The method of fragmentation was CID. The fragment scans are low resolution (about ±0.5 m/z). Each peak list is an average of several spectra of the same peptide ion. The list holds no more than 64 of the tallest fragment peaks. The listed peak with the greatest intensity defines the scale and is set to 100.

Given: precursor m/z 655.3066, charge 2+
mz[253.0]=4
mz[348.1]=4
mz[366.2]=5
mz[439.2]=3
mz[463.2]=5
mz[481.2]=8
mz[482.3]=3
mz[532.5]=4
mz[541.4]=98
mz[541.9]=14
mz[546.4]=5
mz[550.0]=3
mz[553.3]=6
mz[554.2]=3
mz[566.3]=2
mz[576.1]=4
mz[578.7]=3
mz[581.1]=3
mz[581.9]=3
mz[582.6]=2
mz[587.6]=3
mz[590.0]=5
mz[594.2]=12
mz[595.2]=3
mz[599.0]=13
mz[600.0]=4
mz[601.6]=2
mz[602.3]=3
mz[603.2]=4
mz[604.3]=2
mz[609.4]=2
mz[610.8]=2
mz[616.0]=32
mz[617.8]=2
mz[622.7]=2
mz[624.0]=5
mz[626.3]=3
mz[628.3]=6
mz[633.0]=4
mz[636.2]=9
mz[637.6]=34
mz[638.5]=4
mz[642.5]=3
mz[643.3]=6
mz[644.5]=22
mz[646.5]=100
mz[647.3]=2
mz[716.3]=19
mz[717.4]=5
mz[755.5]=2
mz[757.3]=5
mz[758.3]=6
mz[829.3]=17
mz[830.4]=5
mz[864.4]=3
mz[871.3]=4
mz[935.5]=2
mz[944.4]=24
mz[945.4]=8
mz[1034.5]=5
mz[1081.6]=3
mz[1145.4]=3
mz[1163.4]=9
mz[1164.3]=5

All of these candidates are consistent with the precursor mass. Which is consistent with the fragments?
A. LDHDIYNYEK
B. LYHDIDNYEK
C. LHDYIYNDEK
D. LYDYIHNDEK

LDHDIYNYEK, candidate A. For the b and y ions, the match counts are 16 for A, 9 for B, 7 for C and 6 for D.

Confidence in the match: secure, 99%
Fragment assignments:
646.5: precursor-H2O²⁺
541.4: y8²⁺
944.4: y7
716.3: y5
829.3: y6
599.0: y9²⁺
594.2: b5
1163.4: b9
945.4: y7 iso1
481.2: b4
553.3: y4
830.4: y6 iso1
1034.5: b8
366.2: b3
463.2: b4-H2O
717.4: y5 iso1
757.3: b6
1164.3: b9 iso1
871.3: b7
348.1: b3-H2O
439.2: y3
482.3: b4 iso1
595.2: b5 iso1
1081.6: y8
554.2: y4 iso1
1145.4: b9-H2O